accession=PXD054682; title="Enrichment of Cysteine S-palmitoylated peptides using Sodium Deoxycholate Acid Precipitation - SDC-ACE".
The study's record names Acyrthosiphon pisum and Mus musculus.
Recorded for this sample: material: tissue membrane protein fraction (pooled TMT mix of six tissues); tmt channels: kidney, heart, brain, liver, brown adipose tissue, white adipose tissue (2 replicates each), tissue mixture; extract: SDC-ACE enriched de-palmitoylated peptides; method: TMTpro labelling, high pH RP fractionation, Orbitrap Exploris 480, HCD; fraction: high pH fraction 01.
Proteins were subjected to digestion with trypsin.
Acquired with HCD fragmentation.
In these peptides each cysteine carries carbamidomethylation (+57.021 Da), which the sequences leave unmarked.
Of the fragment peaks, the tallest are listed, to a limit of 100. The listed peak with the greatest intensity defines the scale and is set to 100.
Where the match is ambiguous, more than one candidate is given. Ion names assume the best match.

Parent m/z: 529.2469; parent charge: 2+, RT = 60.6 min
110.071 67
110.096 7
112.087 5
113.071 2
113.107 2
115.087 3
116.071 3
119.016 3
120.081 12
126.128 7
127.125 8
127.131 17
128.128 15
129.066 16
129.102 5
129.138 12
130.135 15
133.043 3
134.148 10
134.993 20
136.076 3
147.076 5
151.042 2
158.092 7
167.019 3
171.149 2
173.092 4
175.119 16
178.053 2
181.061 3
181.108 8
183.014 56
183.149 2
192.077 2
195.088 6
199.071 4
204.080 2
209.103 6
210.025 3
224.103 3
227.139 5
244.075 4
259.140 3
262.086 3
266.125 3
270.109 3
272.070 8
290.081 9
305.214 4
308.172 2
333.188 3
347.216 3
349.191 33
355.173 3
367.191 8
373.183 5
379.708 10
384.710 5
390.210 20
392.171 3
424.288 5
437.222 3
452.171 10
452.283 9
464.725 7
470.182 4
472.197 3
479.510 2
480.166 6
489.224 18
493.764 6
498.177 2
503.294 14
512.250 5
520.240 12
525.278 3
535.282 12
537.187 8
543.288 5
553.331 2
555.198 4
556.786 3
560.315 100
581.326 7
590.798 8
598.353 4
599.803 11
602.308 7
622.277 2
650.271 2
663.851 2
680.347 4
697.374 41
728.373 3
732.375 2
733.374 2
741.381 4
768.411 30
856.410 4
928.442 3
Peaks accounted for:
* 110.07 = Imm-H
* 112.09 = Imm-R-NH3
* 133.04 = Imm-C(cam)
* 158.09 = y1-NH3
* 175.12 = y1
* 181.11 = int(AH-CO)
* 195.09 = int(HG)
* 209.10 = int(AH)
* 259.14 = y2-NH3
* 262.09 = a2
* 266.13 = int(AHG)
* 272.07 = b2-H2O
* 290.08 = b2
* 308.17 = int(HGI)
* 333.19 = y3
* 349.19 = y7^2+
* 373.18 = y4-NH3
* 384.71 = y8^2+
* 390.21 = y4
* 464.73 = y9^2+
* 470.18 = a4
* 480.17 = b4-H2O
* 498.18 = b4
* 503.29 = y5
* 520.24 = precursor-H2O^2+
* 537.19 = b5-H2O
* 543.29 = y6-NH3
* 555.20 = b5
* 560.32 = y6
* 650.27 = b6-H2O
* 680.35 = y7-NH3
* 697.37 = y7
* 768.41 = y8
* 928.44 = y9
Candidate sequences:
  ECAHGIGGTR, firm
Mods: only the fixed ones | Molecular formula: C41H68N16O15S | Monoisotopic mass: 1056.4771 Da | Bonds covered: 8 of 9 | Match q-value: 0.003 | Protein match: NADH dehydrogenase [ubiquinone] iron-sulfur protein 5 (Ndufs5, Q99LY9) | Specificity: one end was not made by the enzyme | Order not fixed by the main ion series: G8-T9